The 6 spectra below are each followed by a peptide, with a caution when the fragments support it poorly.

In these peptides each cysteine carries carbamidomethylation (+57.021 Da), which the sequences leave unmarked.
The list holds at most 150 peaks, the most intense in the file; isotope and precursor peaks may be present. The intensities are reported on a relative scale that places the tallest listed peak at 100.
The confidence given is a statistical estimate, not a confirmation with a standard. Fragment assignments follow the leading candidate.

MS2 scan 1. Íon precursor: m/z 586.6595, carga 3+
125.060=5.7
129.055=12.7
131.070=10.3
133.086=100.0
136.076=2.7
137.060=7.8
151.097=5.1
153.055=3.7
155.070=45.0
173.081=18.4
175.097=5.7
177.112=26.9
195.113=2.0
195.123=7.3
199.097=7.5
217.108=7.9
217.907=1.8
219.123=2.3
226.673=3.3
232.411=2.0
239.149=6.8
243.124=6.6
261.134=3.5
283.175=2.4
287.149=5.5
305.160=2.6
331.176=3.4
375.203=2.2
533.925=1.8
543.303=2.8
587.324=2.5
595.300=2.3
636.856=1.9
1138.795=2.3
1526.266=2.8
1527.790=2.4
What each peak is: none
Ranked matches: not identified

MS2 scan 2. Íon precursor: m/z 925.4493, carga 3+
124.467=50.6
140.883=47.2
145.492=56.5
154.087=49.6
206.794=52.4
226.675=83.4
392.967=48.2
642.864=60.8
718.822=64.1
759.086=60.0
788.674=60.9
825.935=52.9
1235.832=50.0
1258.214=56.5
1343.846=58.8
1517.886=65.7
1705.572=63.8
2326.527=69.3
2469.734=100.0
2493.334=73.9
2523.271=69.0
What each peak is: none
Ranked matches: none found

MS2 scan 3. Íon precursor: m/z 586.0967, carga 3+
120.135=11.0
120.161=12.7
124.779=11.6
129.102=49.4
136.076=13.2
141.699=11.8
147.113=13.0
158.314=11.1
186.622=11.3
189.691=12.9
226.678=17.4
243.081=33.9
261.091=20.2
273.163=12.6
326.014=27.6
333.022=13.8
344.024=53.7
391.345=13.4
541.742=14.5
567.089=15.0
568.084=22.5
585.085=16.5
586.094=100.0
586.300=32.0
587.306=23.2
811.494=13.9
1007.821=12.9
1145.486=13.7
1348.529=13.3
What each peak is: none
Ranked matches: unknown

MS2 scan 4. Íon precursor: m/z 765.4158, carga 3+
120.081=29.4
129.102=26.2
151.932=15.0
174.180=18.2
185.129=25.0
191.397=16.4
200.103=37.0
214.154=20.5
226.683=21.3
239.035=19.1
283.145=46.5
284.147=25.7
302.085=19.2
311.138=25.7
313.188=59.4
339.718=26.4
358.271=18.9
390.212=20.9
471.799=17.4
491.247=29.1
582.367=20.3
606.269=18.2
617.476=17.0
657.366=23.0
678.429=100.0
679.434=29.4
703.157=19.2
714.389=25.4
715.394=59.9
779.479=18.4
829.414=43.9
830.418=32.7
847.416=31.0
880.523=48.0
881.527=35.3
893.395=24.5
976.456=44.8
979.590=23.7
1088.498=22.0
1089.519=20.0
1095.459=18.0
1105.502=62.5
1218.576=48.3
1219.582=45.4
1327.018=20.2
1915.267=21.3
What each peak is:
| m/z | ion |
|---|---|
| 678.429 | y6 |
| 339.718 | y6^2 |
| 779.479 | y7 +T |
| 880.523 | y8 +T |
| 979.590 | y9 +V |
| 679.434 | y6 iso1 |
| 881.527 | y8 iso1 |
Ranked matches:
1. EATAQKPTGSVGSTVTTPPPLVR [0.60]
2. something else [0.40]

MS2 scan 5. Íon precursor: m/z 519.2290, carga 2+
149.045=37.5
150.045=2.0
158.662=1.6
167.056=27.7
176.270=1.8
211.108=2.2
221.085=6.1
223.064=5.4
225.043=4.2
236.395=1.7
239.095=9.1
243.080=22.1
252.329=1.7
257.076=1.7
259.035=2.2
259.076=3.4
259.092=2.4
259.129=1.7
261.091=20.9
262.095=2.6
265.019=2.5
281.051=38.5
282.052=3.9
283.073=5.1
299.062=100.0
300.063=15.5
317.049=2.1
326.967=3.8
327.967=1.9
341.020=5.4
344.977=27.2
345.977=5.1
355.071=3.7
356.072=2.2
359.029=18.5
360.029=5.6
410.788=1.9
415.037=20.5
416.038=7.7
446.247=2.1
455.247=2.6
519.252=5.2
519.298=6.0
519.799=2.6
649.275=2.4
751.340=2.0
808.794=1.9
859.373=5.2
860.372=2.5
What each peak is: none
Ranked matches: no peptide assigned

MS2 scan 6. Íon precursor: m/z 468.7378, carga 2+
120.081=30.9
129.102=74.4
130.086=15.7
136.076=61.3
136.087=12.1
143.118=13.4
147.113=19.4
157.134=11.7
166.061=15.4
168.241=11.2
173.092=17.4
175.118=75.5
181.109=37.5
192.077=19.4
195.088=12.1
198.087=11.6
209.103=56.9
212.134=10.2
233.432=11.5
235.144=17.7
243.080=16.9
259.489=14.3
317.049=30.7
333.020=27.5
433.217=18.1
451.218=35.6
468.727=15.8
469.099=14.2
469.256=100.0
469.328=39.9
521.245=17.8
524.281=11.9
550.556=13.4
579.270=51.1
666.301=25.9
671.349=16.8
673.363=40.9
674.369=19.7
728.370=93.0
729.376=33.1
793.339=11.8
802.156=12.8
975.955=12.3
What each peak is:
| m/z | ion |
|---|---|
| 175.118 | y1 +R |
| 524.281 | y4 +TFT |
| 671.349 | y5 +F |
| 728.370 | y6 +G |
| 433.217 | y7^2 +H |
| 209.103 | b2 +AH |
| 181.109 | a2 |
| 120.081 | imm(F) |
| 729.376 | y6 iso1 |
Ranked matches:
1. AHGFTFTR [0.90]
Bond coverage: 5 of 7 | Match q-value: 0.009

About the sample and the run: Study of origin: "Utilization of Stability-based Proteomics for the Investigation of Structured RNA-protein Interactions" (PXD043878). The origin of the sample is Homo sapiens. Sample details: strain: LNCaP; material: nuclear lysate. Protease used: trypsin. MS2 spectra: HCD, acquired on Orbitrap Exploris 480.